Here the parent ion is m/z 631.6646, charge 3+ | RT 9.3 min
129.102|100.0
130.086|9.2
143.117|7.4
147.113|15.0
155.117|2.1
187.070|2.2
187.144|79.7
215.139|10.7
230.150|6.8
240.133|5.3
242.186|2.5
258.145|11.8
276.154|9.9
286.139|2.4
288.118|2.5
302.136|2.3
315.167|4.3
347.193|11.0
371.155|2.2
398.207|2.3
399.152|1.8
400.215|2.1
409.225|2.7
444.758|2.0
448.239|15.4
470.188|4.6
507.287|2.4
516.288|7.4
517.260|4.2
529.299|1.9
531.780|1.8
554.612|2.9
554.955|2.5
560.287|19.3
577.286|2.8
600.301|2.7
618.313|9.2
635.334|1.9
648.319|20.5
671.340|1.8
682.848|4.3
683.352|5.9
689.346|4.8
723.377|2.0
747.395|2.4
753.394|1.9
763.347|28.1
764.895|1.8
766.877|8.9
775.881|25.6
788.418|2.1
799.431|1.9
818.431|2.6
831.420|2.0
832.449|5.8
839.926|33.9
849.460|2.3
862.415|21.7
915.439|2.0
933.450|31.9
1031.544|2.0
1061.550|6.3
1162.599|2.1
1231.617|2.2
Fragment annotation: [(129.10, "y1-H2O"), (130.09, "y1-NH3"), (147.11, "y1"), (187.07, "int GE"), (187.14, "a2"), (215.14, "b2"), (230.15, "int TK"), (242.19, "int LK"), (258.15, "y2-H2O"), (276.15, "y2"), (286.14, "int AVD"), (288.12, "int GET"), (302.14, "int AET"), (315.17, "int KGE"), (347.19, "y3"), (448.24, "y4"), (507.29, "b10-H2O++"), (516.29, "b10++"), (529.30, "b5"), (560.29, "y16+++"), (577.29, "y5"), (648.32, "y6"), (682.85, "y13++"), (683.35, "y13++ M+1"), (723.38, "b14++"), (763.35, "y7"), (764.90, "b15-H2O++"), (766.88, "y15-H2O++"), (775.88, "y15++"), (831.42, "y16-NH3++"), (832.45, "b8"), (839.93, "y16++"), (862.42, "y8"), (915.44, "y9-H2O"), (933.45, "y9"), (1061.55, "y10"), (1162.60, "y11")]
First choice: TLKGETTTKAVDAETAEK, very strong
Modifications: none | Formula: C79H137N21O32 | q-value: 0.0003 | Source protein: Immunoglobulin G-binding protein G (spg, P06654) | Precursor neutral mass: 1891.972 Da | Residues the ladder does not order: T1-L2, G4-E5

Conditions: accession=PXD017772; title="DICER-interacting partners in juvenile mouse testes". The sample derives from Mus musculus. Experimental condition: material: testis lysate; time: 17-18 days postpartum; treatment: anti-DICER immunoprecipitation; extract: immunoprecipitate, on-bead trypsin digest. Digestion protease: trypsin. MS2 spectra: HCD, acquired on Q Exactive HF-X.